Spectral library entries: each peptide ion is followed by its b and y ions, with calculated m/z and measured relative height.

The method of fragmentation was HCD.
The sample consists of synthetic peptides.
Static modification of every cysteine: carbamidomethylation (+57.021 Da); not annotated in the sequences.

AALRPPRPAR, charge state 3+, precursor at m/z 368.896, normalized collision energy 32
-----
143.081/21 = b2
172.108/4 = y3^2
175.119/53 = y1
206.637/3 = b4^2
246.156/3 = y2
255.163/4 = b5^2
298.685/5 = y5^2
343.209/38 = y3
347.211/100 = y6^2
381.740/16 = b7^2
412.267/17 = b4
425.262/3 = y7^2
430.267/1 = b8^2
465.785/4 = b9^2
481.804/5 = y8^2
509.319/62 = b5
517.323/8 = y9^2
596.363/3 = y5
693.415/8 = y6
-----

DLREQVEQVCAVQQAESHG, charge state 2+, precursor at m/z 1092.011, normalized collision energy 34
-----
213.098/100 = y2
229.118/5 = b2
300.130/68 = y3
385.219/7 = b3
429.173/25 = y4
500.210/34 = y5
514.262/8 = b4
549.283/10 = b9^2
628.269/13 = y6
629.298/6 = b10^2
642.321/12 = b5
664.817/8 = b11^2
741.389/14 = b6
756.327/15 = y7
842.410/10 = b14^2
855.396/9 = y8
870.432/23 = b7
877.928/6 = b15^2
926.433/7 = y9
998.490/26 = b8
1034.497/27 = y18^2
1054.495/5 = b18^2
1086.463/12 = y10
1097.559/28 = b9
1185.532/5 = y11
1257.589/12 = b10
1313.590/7 = y12
1328.626/13 = b11
1427.695/18 = b12
-----

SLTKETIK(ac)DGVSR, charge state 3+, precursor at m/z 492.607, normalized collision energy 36
-----
175.119/23 = y1
201.123/21 = b2
262.151/15 = y2
352.190/5 = y6^2
418.241/100 = y4
430.266/3 = b4
533.268/91 = y5
559.309/7 = b5
587.825/6 = y10^2
638.349/5 = y11^2
660.356/21 = b6
703.373/58 = y6
816.457/11 = y7
917.505/25 = y8
1046.548/31 = y9
-----

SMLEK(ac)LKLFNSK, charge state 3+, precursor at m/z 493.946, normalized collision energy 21
-----
219.080/11 = b2
332.164/1 = b3
510.316/3 = y8^2
574.837/14 = y9^2
608.340/2 = y5
631.379/100 = y10^2
696.900/5 = y11^2
-----

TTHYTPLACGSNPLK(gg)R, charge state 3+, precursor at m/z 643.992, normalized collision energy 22
-----
175.119/14 = y1
203.103/3 = b2
314.200/29 = y4^2
340.162/12 = b3
351.166/7 = b6^2
371.222/10 = y5^2
407.708/7 = b7^2
414.738/3 = y6^2
417.257/6 = y2
443.227/29 = b8^2
503.225/9 = b4
523.264/41 = y8^2
530.341/6 = y3
551.753/11 = b10^2
558.783/15 = y9^2
595.269/14 = b11^2
604.273/27 = b5
627.394/100 = y4
652.290/11 = b12^2
663.851/19 = y11^2
701.325/8 = b6
714.375/14 = y12^2
741.437/27 = y5
795.906/15 = y13^2
814.409/26 = b7
828.469/18 = y6
864.436/18 = y14^2
878.428/9 = b15^2
885.446/71 = b8
914.960/6 = y15^2
1045.521/28 = y8
1102.499/8 = b10
1116.558/7 = y9
1189.531/8 = b11
1303.574/8 = b12
-----

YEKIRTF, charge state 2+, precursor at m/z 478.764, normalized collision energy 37
-----
166.086/25 = y1
267.134/7 = y2
293.113/10 = b2
332.711/4 = y5^2
423.235/22 = y3
536.319/60 = y4
664.414/100 = y5
793.457/62 = y6
-----

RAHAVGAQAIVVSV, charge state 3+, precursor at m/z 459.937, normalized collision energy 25
-----
118.086/9 = y1
205.118/32 = y2
304.187/4 = y3
396.217/16 = b8^2
431.736/100 = b9^2
436.242/1 = b4
488.278/65 = b10^2
535.310/1 = b5
537.812/32 = b11^2
587.346/4 = b12^2
630.862/1 = b13^2
862.464/6 = b9
975.548/4 = b10
1074.617/2 = b11
-----

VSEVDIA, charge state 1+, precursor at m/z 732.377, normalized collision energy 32
-----
187.108/23 = b2
203.139/8 = y2
316.150/100 = b3
415.219/23 = b4
530.246/52 = b5
-----

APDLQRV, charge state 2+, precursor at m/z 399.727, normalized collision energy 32
-----
118.086/1 = y1
169.097/5 = b2
274.187/4 = y2
284.124/4 = b3
364.208/54 = y6^2
402.246/15 = y3
515.330/44 = y4
630.357/100 = y5
727.410/15 = y6
-----

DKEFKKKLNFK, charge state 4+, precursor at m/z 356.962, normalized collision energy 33
-----
147.113/97 = y1
147.594/1 = y2^2
244.129/47 = b2
261.158/4 = y4^2
294.181/85 = y2
302.536/5 = y7^3
325.205/25 = y5^2
339.875/8 = b8^3
351.559/100 = y8^3
373.172/75 = b3
377.889/4 = b9^3
388.719/3 = b6^2
389.253/92 = y6^2
394.573/18 = y9^3
408.224/60 = y3
426.912/7 = b10^3
437.271/15 = y10^3
452.766/7 = b7^2
453.300/38 = y7^2
509.308/27 = b8^2
520.240/10 = b4
521.308/69 = y4
526.834/21 = y8^2
566.330/10 = b9^2
591.356/14 = y9^2
649.403/62 = y5
777.498/16 = y6
-----

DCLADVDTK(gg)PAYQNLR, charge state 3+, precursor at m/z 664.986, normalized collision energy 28
-----
175.119/2 = y1
276.065/30 = b2
288.203/1 = y2
389.149/10 = b3
402.246/3 = y3
431.233/16 = y7^2
460.186/4 = b4
530.305/6 = y4
552.301/6 = y8^2
575.213/4 = b5
602.825/5 = y9^2
660.339/4 = y10^2
674.281/3 = b6
693.368/10 = y5
709.873/4 = y11^2
764.405/7 = y6
767.386/5 = y12^2
789.308/1 = b7
802.905/13 = y13^2
859.447/10 = y14^2
861.458/100 = y7
890.356/2 = b8
1103.596/5 = y8
1132.494/1 = b9
1204.643/3 = y9
1319.670/3 = y10
-----

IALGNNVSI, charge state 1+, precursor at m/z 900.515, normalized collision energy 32
-----
185.128/51 = b2
219.134/10 = y2
298.213/17 = b3
469.277/44 = b5
546.288/9 = y5
583.320/87 = b6
682.388/100 = b7
716.394/23 = y7
769.420/12 = b8
-----